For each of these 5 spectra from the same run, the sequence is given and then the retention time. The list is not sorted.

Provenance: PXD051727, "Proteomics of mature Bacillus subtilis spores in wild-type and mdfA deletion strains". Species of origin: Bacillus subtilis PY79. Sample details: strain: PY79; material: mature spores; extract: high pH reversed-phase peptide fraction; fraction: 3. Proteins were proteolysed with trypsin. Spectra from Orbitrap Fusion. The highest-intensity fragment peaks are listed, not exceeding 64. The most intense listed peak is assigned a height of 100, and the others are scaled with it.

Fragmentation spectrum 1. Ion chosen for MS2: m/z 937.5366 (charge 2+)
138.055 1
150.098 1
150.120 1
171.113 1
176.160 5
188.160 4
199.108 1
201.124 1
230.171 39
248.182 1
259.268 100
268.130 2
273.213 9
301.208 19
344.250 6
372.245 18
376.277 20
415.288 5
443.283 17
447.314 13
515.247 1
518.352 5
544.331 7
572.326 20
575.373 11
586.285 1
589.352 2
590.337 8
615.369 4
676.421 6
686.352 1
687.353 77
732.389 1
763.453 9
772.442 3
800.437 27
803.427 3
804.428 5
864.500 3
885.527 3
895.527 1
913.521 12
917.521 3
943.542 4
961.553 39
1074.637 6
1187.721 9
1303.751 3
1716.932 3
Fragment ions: 171.113 int PT-CO, 199.108 int PT, 230.171 cleaved tag, 273.213 a1, 301.208 b1, 344.250 a2, 372.245 b2, 376.277 y1, 415.288 a3, 443.283 b3, 447.314 y2, 515.247 int PTSTGA, 518.352 y3, 544.331 a4, 572.326 b4, 575.373 y4, 676.421 y5, 687.353 b5, 763.453 y6, 772.442 a6, 800.437 b6, 864.500 y7, 885.527 a7, 913.521 b7, 943.542 y8-H2O, 961.553 y8, 1074.637 y9, 1187.721 y10
Possible peptides:
#1 [TMT6plex]-AAAEN[Deamidated]IIPTSTGAAK[TMT6plex] - 0.99
RT (min): 53.1

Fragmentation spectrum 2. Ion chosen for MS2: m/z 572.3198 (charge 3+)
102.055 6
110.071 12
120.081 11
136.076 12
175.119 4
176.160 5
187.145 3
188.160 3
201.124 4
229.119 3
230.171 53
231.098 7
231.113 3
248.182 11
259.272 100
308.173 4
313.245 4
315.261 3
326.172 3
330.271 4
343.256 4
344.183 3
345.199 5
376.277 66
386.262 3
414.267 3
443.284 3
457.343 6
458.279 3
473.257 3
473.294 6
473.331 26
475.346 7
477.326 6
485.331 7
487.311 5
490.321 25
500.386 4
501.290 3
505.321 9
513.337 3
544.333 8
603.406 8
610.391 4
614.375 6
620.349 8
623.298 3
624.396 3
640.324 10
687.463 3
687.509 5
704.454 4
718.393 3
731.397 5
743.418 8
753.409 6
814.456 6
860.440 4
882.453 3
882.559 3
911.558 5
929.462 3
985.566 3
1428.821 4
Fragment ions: 102.055 imm(E), 110.071 imm(H), 120.081 imm(F), 230.171 cleaved tag, 308.173 b3, 326.172 int ETL-H2O, 344.183 int ETL, 376.277 y1, 473.257 y6-NH3++, 473.294 y2-NH3, 490.321 y2, 603.406 y3, 623.298 b6-NH3, 640.324 b6, 704.454 y4, 753.409 b7, 882.453 b8
Possible peptides:
#1 IGHFANIEETLNK[TMT6plex] - 0.99
RT (min): 59.9

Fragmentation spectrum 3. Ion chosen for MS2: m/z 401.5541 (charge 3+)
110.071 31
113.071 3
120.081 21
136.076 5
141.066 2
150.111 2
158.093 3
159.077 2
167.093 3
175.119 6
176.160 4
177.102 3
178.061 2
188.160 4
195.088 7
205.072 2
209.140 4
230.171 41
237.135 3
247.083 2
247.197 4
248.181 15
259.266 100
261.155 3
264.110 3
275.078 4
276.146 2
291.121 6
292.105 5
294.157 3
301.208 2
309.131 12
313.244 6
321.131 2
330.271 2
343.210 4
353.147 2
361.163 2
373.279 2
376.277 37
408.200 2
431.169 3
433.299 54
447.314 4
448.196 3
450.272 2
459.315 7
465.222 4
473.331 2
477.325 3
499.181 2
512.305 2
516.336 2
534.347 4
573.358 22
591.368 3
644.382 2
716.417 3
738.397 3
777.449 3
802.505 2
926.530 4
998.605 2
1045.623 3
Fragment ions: 110.071 imm(H), 120.081 imm(F), 141.066 int GT-H2O, 159.077 int GT, 167.093 int GH-CO, 195.088 int GH, 209.140 int HV-CO, 230.171 cleaved tag, 237.135 int HV, 291.121 b3-H2O, 292.105 b3-NH3, 294.157 int GHV, 309.131 b3, 376.277 y1, 408.200 b4, 433.299 y2, 448.196 b5-NH3, 465.222 b5, 516.336 y3-H2O, 534.347 y3, 573.358 y4-H2O, 591.368 y4, 777.449 y6-H2O
Possible peptides:
#1 NGHVGFGTGK[TMT6plex] - 0.99
RT (min): 22.3

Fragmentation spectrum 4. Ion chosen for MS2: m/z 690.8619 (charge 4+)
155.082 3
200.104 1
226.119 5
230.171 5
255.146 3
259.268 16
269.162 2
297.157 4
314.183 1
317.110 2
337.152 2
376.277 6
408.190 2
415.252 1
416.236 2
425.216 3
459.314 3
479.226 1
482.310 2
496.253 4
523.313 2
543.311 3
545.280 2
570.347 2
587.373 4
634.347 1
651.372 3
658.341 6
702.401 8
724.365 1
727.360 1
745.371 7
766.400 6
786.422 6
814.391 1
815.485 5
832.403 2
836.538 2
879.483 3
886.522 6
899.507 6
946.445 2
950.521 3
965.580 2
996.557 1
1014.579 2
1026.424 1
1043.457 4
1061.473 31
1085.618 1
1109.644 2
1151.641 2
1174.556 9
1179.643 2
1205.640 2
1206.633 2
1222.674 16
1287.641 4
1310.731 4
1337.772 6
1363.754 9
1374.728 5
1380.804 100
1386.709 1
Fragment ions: 200.104 int GAA, 226.119 int PGA, 230.171 cleaved tag, 297.157 int PGAA, 317.110 int SND, 376.277 y1, 415.252 b2, 425.216 int PGAAQ, 459.314 y2-CH4SO, 496.253 int PGAAQA, 523.313 y2, 543.311 b3, 587.373 y3-CH4SO, 634.347 y3-NH3, 651.372 y3, 658.341 b4, 702.401 y4-CH4SO, 727.360 b5-H2O, 745.371 b5, 766.400 y4, 814.391 b6-H2O, 815.485 y5-CH4SO, 832.403 b6, 879.483 y5, 886.522 y6-CH4SO, 946.445 b7, 950.521 y6, 1014.579 y7-CH4SO, 1043.457 b8-H2O, 1061.473 b8, 1085.618 y8-CH4SO, 1174.556 b9, 1287.641 b10, 1310.731 y11-CH4SO, 1374.728 y11, 1386.709 b11
Possible peptides:
#1 [TMT6plex]-ANQN[Deamidated]SSNDLLVPGAAQAIDQM[Oxidation]K[TMT6plex] - 0.95
RT (min): 70.7

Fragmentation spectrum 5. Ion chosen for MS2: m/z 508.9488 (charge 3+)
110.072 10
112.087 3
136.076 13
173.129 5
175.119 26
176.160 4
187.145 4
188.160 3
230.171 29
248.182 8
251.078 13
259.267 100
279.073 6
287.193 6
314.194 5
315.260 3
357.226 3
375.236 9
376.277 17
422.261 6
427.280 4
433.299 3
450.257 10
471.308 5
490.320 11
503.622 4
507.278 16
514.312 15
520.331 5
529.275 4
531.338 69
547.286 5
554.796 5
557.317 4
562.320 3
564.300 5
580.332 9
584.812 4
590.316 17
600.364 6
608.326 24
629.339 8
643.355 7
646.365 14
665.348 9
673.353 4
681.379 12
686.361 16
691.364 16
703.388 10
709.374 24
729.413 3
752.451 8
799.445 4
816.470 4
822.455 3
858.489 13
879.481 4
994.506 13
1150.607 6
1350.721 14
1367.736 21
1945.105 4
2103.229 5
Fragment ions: 112.087 imm(R-NH3), 136.076 imm(Y), 175.119 y1, 230.171 cleaved tag, 287.193 b1, 314.194 y2-NH3, 357.226 int SLR, 422.261 a2, 427.280 y3-NH3, 450.257 b2, 507.278 b3, 514.312 y4-NH3, 531.338 y4, 580.332 a4, 590.316 b4-H2O, 608.326 b4, 629.339 y5-NH3, 646.365 y5, 681.379 a5, 686.361 y6-NH3, 691.364 b5-H2O, 703.388 y6, 709.374 b5, 799.445 y7-NH3, 816.470 y7, 822.455 b6, 879.481 b7, 994.506 b8, 1350.721 b11
Possible peptides:
#1 [TMT6plex]-GYGTTLGN[Deamidated]SLRR - 0.99
RT (min): 34.0